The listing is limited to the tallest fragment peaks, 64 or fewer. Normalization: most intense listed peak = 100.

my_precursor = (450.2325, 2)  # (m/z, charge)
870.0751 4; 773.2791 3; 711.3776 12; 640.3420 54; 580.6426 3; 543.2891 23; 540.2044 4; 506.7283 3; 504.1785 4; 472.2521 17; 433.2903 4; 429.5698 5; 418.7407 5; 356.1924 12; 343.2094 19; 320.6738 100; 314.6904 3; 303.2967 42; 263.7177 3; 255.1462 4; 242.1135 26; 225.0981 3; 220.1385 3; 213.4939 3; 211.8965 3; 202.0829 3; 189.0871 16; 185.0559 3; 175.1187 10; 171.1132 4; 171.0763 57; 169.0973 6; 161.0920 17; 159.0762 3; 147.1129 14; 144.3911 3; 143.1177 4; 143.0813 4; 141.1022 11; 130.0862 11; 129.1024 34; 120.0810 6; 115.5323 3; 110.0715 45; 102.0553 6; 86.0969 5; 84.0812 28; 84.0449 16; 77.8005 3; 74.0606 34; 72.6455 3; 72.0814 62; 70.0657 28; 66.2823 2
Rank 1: TSAPAEAPR (firm, 99%)
Mods: none; Theoretical neutral mass: 898.4508 Da; Precursor mass error: -0.4 ppm; Matched intensity: 59%; Cleavages seen: 6 of 8; Protein: Zinc finger and BTB domain-containing protein 44 (Zbtb44, A0A1L1SSL7); Protein's organism: Mus musculus; Measured neutral mass: 898.450 Da
Interpreted peaks: imm P = 70.07, a1 = 74.06, imm E-18 = 84.04, imm E = 102.06, internal-AP-28 = 141.10, internal-SA = 159.08, a2 = 161.09, internal-AP = 169.10, b2-18 = 171.08, y1 = 175.12, b2 = 189.09, b3-18 = 242.11, y2-17 = 255.15, y6(2+) = 320.67, y3 = 343.21, y7(2+) = 356.19, y4 = 472.25, y5 = 543.29, y6 = 640.34, y7 = 711.38

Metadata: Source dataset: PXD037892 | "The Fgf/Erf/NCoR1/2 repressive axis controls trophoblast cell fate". Sample: Mus musculus. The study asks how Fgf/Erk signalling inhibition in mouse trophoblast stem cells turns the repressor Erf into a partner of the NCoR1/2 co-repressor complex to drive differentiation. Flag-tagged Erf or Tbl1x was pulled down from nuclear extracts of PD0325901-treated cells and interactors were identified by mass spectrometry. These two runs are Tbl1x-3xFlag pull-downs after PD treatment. The proteins had been digested by trypsin. Dissociation method: HCD.